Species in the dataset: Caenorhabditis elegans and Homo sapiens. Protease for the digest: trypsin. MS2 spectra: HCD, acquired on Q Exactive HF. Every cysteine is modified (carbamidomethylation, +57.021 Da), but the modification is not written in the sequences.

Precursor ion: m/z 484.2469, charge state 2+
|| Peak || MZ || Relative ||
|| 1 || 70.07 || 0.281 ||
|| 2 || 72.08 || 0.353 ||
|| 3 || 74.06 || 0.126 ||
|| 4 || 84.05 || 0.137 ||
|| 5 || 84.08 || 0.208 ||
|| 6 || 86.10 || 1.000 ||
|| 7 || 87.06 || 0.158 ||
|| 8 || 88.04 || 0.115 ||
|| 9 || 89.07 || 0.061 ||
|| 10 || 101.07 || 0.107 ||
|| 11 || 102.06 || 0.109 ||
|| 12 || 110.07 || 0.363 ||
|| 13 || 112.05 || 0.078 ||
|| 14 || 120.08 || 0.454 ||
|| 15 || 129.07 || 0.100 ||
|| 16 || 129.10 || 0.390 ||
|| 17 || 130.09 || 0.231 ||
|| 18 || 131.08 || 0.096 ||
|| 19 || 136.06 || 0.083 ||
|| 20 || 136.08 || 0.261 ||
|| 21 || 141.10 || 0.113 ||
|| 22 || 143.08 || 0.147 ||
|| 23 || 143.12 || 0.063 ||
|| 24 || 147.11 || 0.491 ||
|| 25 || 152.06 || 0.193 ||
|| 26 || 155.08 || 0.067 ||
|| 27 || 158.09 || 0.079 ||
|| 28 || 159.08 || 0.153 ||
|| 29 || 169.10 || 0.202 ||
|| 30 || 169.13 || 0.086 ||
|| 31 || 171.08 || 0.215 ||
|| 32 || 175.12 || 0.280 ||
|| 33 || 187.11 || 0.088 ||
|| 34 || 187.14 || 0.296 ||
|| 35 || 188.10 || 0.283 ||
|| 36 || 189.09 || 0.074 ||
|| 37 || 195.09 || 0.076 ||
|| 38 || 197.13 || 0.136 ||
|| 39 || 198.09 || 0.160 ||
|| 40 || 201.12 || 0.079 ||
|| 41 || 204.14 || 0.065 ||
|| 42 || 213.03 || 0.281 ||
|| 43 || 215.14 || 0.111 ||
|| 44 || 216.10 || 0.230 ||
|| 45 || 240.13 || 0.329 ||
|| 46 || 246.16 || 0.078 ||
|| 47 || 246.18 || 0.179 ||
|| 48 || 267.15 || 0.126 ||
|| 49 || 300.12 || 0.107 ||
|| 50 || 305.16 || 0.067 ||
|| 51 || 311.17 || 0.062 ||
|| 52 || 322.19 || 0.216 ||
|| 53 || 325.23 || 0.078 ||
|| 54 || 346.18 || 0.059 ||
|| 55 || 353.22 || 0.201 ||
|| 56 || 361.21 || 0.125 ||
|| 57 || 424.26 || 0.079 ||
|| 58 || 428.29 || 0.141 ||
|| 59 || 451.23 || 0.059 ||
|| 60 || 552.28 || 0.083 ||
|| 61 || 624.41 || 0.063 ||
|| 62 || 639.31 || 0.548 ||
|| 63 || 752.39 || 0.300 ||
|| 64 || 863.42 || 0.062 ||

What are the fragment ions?
175.12	y1
322.19	y2
451.23	y3
552.28	y4
639.31	y5
752.39	y6
216.10	b2
158.09	y1-NH3
305.16	y2-NH3
198.09	b2-H2O
311.17	b3-H2O
87.06	a1
188.10	a2
74.06	T immonium
84.05	E-H2O immonium
86.10	L/I immonium
102.06	E immonium
120.08	F immonium

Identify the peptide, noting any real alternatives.
- NTLSTEFR (confidence 0.99)

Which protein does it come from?
Protein F37C4.5 (CELE_ZK1055.6, H2KZM0, Caenorhabditis elegans), residues 338 to 345.

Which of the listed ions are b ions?
b2.

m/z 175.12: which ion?
The peak at m/z 175.12 belongs to y1, i.e. the last residue (R), charge 1+.

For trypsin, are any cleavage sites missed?
No, none.